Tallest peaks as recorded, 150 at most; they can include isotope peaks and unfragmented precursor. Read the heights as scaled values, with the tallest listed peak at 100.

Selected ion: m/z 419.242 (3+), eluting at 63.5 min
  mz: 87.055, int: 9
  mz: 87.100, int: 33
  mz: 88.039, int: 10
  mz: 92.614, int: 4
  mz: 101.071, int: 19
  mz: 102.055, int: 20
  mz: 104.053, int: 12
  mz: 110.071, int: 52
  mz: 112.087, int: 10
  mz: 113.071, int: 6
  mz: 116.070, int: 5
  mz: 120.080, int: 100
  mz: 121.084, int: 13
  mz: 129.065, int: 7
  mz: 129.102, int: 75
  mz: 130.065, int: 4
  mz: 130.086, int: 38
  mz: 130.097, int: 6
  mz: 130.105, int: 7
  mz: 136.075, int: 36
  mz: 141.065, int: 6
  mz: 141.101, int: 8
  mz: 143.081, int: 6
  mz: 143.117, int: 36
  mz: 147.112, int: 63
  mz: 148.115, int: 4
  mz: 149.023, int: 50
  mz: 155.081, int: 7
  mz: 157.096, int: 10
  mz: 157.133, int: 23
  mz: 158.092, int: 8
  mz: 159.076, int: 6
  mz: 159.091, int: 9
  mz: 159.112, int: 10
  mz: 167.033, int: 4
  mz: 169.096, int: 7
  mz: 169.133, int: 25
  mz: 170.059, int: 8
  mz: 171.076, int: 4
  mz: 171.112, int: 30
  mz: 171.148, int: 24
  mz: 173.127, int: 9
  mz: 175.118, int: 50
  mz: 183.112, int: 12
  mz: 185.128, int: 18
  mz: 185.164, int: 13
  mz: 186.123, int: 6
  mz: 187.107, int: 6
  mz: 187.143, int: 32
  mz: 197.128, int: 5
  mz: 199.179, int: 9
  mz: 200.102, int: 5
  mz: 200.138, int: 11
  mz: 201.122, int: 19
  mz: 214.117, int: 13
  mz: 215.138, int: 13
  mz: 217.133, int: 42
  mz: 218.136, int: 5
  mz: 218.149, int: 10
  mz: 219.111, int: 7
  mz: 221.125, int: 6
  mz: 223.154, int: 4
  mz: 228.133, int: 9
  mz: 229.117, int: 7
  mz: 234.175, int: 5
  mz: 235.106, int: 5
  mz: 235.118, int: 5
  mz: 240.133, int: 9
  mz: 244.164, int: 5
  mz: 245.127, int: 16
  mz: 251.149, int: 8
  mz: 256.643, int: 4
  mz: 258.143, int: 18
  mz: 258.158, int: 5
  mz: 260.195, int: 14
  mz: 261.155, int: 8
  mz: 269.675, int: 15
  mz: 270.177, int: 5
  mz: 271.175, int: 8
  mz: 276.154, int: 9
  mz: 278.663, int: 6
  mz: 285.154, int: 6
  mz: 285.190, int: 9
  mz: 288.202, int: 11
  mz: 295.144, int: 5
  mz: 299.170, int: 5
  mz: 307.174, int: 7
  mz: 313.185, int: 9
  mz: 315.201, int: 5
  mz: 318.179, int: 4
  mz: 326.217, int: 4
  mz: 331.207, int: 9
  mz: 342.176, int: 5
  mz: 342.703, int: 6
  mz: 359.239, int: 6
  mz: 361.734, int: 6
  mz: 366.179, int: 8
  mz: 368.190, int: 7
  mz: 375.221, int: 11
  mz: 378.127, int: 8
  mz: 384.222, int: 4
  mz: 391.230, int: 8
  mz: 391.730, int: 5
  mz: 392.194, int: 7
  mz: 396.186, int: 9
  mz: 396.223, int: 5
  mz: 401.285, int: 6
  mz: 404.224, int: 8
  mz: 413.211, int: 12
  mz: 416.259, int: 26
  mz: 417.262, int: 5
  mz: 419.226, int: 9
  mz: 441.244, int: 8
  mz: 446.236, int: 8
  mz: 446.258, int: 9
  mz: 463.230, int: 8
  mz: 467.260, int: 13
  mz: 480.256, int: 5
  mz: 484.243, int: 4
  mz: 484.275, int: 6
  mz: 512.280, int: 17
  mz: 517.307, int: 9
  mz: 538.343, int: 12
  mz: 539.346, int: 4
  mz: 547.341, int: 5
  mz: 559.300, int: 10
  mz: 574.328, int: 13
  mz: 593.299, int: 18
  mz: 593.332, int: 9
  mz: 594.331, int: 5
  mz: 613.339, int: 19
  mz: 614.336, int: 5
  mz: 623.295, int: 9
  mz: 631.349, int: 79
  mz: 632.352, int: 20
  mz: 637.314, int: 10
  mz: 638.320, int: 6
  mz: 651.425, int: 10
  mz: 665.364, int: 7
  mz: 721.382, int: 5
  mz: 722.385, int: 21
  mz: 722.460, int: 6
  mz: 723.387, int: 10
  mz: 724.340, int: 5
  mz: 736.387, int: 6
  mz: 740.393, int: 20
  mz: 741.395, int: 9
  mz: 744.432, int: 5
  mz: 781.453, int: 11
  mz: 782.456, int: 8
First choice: VGGVQALGGTGALR, probability 99%
Elemental formula: C53H94N18O17
Monoisotopic mass: 1254.7044 Da
From protein: Aspartate aminotransferase (GOT1, A0A671WT87)
Protein's organism: Sparus aurata
Ion assignments: y1 175.12, y2 288.20, y3 359.24, y4 416.26, y5 517.31, y6 574.33, y7 631.35, y8 744.43, b2 157.10, b3 214.12, b4 313.19, b5 441.24, b6 512.28, y1-NH3 158.09, y2-NH3 271.18, y6-H2O++ 278.66, y7-H2O 613.34, y7-H2O++ 307.17, b8-NH3 665.36, b9-NH3 722.39, a2 129.10, a3 186.12, a4 285.19, int(LGG) 228.13, int(GVQ) 285.15, int(VQA) 299.17, int(GGVQ) 342.18, imm(Q) 101.07, imm(R-NH3) 112.09, y4 13C 417.26, y7 13C 632.35, b9-NH3 13C 723.39

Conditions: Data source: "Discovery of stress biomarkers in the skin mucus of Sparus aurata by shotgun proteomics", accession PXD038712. The sample was taken from Sparus aurata. Experimental condition: material: skin mucus; treatment: hypoxia. Proteins were cut into peptides with trypsin. Instrument | Q Exactive.